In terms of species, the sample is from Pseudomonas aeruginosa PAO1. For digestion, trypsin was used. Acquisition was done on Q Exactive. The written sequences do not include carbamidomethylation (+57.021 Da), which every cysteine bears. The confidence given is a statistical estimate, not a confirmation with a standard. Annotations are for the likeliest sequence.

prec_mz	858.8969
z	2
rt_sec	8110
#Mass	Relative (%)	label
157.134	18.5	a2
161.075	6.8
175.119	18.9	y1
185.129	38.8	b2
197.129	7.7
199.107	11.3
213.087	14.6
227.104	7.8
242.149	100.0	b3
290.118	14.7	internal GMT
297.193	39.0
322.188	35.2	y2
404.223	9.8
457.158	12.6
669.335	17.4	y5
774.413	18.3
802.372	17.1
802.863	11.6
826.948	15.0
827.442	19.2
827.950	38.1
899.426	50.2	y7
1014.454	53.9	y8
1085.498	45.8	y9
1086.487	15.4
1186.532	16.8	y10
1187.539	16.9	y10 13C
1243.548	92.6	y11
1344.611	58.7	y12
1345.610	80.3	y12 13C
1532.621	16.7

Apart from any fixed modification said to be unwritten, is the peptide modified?
No, none to report.

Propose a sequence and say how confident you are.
{"LAGMTGTADTEAFEFR": "secure"}

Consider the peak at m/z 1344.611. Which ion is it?
The signal at m/z 1344.611 corresponds to y12, namely the last 12 residues (TGTADTEAFEFR), charge 1+.